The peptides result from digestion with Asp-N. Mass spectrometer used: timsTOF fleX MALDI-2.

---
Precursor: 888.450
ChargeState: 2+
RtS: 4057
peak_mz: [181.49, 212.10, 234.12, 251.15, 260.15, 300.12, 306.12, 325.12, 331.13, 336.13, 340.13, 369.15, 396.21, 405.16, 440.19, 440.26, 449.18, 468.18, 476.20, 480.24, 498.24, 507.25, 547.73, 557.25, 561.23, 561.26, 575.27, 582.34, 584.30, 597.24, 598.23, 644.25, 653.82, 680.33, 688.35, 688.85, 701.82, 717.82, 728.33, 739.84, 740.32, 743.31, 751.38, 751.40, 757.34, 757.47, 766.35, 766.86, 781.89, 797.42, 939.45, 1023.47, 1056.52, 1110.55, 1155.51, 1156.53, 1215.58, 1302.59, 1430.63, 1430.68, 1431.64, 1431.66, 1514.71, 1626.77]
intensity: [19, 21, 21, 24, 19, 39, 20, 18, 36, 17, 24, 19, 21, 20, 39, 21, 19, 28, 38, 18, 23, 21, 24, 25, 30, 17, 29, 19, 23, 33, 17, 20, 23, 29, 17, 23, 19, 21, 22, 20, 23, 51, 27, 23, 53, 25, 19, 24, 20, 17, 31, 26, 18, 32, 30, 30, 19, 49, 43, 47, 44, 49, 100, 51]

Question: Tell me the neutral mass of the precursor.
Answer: 1774.885 Da; that is (m/z − 1.00728) times 2.

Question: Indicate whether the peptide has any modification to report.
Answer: The answer is no.

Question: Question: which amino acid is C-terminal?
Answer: It is leucine or isoleucine (L/I).

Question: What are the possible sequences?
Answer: DTTSAVIHSENFQTLL
P(correct): 99%
Lower-ranked matches: none in contention

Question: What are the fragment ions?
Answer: 300.12 b3-18, 405.16 b4, 468.18 internal HSEN, 476.20 b5, 557.25 b6-18, 575.27 b6, 688.35 b7, 757.34 b14-18^2, 766.35 b14^2, 1023.47 b10-18, 1155.51 b11, 1302.59 b12, 1430.68 b13, 1514.71 b14-17, 1626.77 b15-18